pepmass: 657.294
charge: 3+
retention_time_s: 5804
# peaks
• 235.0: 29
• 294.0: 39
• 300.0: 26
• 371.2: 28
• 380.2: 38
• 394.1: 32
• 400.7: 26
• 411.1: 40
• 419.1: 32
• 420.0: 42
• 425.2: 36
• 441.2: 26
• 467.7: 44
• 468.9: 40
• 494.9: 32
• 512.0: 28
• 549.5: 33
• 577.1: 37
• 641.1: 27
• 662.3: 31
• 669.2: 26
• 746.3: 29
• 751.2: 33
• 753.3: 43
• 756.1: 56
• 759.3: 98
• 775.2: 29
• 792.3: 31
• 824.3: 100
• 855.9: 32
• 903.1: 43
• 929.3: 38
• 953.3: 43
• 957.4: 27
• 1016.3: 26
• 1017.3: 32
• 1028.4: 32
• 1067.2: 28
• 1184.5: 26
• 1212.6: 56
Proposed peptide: M[Oxidation]SDKDYM[Oxidation]NEAQLAFFK [99%]
Modified residues: oxidation on M1 and oxidation on M7
Theoretical neutral mass: 1968.8598 Da
Explained intensity: 29%
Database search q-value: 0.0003
Measured neutral mass: 1968.860 Da
Order not fixed by the main ion series: M1-S2, D3-Y6, Q11-L12, F15-K16
Ion assignments: 235.0 b2 | 294.0 y2 | 441.2 y3 | 512.0 y4 | 753.3 y6 | 756.1 b6 | 824.3 y7 | 903.1 b7 | 953.3 y8 | 1017.3 b8

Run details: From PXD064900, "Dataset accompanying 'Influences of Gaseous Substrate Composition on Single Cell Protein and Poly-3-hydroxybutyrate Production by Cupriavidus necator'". Species sampled: Cupriavidus necator H16. Cell lysis and trypsin digestion by pressure cycling; nanoLC 240 min on Ultimate 3000 with Orbitrap Fusion Lumos, data-dependent OT-IT acquisition; label-free quantification in Proteome Discoverer. Enzymatic digestion was performed using trypsin. Measured on Orbitrap Fusion Lumos. Low-resolution MS/MS; allow 0.5 m/z on fragment masses.